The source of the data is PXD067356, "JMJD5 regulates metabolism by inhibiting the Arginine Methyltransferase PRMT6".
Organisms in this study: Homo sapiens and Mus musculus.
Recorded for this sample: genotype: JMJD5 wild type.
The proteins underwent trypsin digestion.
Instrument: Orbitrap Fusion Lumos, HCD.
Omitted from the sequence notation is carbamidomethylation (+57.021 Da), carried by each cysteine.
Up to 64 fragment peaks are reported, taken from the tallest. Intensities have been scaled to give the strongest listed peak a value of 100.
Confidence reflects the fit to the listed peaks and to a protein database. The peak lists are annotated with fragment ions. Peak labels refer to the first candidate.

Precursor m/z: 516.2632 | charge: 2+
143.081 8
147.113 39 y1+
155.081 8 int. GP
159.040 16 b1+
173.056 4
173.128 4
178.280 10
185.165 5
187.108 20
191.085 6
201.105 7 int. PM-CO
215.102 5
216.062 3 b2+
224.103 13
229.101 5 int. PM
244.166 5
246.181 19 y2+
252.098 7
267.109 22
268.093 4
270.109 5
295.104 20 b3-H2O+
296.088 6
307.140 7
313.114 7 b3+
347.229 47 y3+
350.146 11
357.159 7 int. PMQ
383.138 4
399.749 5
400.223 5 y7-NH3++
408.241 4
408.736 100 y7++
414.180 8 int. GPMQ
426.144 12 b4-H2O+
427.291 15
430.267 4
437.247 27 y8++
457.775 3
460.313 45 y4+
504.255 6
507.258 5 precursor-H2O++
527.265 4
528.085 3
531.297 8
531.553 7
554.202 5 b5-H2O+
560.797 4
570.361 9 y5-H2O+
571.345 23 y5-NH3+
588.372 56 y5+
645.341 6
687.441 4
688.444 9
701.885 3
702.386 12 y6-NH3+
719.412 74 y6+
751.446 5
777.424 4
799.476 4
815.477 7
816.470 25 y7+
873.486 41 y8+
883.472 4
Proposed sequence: [Carbamyl]-DGPMQITVK 85%
Mods: carbamylation on the N-terminus
Elemental formula: C43H74N12O15S
Mass error: +0.1 ppm
Matched intensity: 71%
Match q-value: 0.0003
Taxon: Homo sapiens
Order taken from the database: none